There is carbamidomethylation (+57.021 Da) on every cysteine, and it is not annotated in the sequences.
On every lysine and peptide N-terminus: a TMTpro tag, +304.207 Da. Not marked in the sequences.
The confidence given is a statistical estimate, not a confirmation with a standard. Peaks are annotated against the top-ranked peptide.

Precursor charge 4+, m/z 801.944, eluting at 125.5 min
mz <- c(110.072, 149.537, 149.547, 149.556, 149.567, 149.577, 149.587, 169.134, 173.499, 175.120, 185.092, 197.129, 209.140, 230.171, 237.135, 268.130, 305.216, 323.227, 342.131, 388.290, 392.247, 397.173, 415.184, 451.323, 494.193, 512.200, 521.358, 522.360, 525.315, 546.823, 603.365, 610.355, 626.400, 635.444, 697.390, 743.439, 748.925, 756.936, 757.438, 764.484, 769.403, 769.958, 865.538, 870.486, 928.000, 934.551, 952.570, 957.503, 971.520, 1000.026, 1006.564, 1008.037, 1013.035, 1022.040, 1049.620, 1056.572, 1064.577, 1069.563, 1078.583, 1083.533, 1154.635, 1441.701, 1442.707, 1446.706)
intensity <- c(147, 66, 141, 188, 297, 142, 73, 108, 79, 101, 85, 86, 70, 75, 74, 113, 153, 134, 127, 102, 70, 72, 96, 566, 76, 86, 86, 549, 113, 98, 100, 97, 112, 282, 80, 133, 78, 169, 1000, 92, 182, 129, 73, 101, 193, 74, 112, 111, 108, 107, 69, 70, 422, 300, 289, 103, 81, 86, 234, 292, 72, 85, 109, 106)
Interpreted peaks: 185.09 [internal PS], 305.22 [whole tag], 342.13 [internal PED], 392.25 [b1], 415.18 [internal PSTE], 451.32 [y1], 522.36 [y2], 525.32 [y7++], 610.36 [b3], 635.44 [y3], 697.39 [b4], 748.93 [b8-NH3++], 757.44 [b8++], 764.48 [y4], 865.54 [y5], 870.49 [b10++], 928.00 [b11++], 934.55 [y6-H2O], 952.57 [y6], 971.52 [b12++], 1013.04 [b13-H2O++], 1022.04 [b13++], 1049.62 [y7], 1078.58 [b14++]
Candidate sequences:
  SFASQQQKPEDSTIPSTELAK, 0.99
Mods: only the fixed ones | Elemental formula: C122[13C]21H233N29[15N]6O46 | Calculated mass: 3203.7496 Da | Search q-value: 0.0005 | Protein's organism: Mus musculus | Peptide ends: one end was not made by the enzyme | Residues the ladder does not order: F2-A3, Q5-K8, P9-E10

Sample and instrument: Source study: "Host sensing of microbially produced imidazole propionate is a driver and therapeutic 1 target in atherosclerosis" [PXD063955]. This one is from Mus musculus. Cells lysed in 2% SDS/TCEP buffer with protease and phosphatase inhibitors, boiled, clarified; protein digested and analysed by LC-MS/MS on an Orbitrap Fusion, likely isobaric-labelled multiplexes with peptide fractions. Protease used: trypsin. Precursors were fragmented using HCD; instrument: Orbitrap Fusion.